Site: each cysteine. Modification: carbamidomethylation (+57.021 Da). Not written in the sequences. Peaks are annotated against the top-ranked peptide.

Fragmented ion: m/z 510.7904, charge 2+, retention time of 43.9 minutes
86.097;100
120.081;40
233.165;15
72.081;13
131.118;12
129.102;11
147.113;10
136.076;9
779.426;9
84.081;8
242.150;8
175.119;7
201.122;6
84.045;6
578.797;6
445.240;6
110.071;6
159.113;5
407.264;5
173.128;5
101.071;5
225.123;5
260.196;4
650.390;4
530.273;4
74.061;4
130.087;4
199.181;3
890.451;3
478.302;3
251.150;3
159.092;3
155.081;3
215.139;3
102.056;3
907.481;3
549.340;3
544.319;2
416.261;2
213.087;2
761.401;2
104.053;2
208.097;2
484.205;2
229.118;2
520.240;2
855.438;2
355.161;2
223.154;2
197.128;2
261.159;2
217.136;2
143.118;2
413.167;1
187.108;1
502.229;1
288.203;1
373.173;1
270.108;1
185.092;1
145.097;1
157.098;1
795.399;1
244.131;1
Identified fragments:
ion	m/z
immonium T	74.061
immonium E-H2O	84.045
immonium K-NH3	84.081
immonium L/I	86.097
immonium Q	101.071
immonium E	102.056
immonium F	120.081
y1-H2O	129.102
y1-NH3	130.087
y1	147.113
b2-NH3	225.123
FL-CO internal	233.165
b2	242.150
TAA internal	244.131
y2	260.196
FL internal	261.159
ETAA internal	373.173
y3	407.264
y8-H2O++	445.240
y4	478.302
y5	549.340
y6	650.390
y7	779.426
y8	907.481
Candidate sequences:
  IQETAAFLK [0.99]
Mods: none
Bonds covered: 8 of 8
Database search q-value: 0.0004
Measured neutral mass: 1019.566 Da
Stretches of unproven order: none

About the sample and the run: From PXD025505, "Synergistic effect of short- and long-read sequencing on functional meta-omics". Sample conditions: organism: human gut metagenome; material: feces; clinical group: healthy; extract: protein fraction from sequential DNA/RNA/protein extraction, in-gel tryptic digest. The proteins were cleaved with trypsin. Instrument for these spectra: Q Exactive HF.